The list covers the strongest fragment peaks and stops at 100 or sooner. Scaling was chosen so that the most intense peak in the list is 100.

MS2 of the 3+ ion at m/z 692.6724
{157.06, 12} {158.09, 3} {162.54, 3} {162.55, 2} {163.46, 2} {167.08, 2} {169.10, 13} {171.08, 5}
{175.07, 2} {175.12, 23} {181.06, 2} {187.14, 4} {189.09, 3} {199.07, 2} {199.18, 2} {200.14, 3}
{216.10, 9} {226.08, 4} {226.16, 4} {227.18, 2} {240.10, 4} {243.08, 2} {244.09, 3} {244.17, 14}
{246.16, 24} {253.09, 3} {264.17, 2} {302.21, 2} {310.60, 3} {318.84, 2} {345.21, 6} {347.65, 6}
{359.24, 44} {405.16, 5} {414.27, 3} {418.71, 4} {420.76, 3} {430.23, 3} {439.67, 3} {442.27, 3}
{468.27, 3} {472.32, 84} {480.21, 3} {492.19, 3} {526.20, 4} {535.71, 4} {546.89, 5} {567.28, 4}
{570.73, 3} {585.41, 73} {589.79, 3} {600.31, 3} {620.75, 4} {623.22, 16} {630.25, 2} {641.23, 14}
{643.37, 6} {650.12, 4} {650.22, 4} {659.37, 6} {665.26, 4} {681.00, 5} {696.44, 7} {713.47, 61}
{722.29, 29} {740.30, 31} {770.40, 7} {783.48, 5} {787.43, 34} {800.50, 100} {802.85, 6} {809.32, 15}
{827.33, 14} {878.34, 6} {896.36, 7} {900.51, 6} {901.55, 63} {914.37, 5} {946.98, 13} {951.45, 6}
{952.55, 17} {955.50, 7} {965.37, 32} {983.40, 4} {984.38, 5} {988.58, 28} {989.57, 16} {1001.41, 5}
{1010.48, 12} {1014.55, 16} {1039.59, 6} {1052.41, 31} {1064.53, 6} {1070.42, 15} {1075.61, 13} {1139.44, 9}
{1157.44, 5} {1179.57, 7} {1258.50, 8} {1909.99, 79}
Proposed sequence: EMQHDVSSSSSTSQLLLAR (confidence 99%)
Elemental formula: C84H142N26O33S
Calculated mass: 2074.9953 Da
Error: +0.0 ppm
Explained intensity: 62%
Bonds covered: 14 of 18
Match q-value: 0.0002
Ion assignments: 800.50 y7, 472.32 y4, 585.41 y5, 901.55 y8, 713.47 y6, 359.24 y3, 740.30 b6, 722.29 b6-18, 988.58 y9, 246.16 y2, 175.12 y1, 623.22 b5-18, 809.32 b7-18, 1070.42 b10-18, 827.33 b7, 641.23 b5, 1075.61 y10, 157.06 int. SS-18, 216.10 int. SQ, 1258.50 b12-18, 896.36 b8-18, 696.44 y6-17, 951.45 b18^2, 802.85 b15^2, 171.08 int. ST-18, 914.37 b8, 1157.44 b11-18, 405.16 b7-18^2, 1001.41 b9, 983.40 b9-18, 535.71 b10-18^2, 442.27 y8-18^2, 492.19 b9-18^2, 430.23 int. TSQL, 189.09 int. ST, 253.09 int. HD, 158.09 y1-17, 243.08 b2-18, 199.18 int. LL-28, 227.18 int. LL, 175.07 int. SS
Probable co-eluting peptide: APPPKEDESLNIQNSLTPK (3+), giving 169.10 b2, 244.17 y2, 345.21 y3, 659.37 y6, 787.43 y7, 900.51 y8, 1014.55 y9, 1909.99 y17

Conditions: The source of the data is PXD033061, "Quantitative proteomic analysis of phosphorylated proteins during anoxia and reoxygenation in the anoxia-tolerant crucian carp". The sample comes from Carassius carassius. Conditions of this sample: material: brain; extract: phosphopeptides (TiO2 enrichment). Peptides were generated by digestion with trypsin. Instrument: Q Exactive.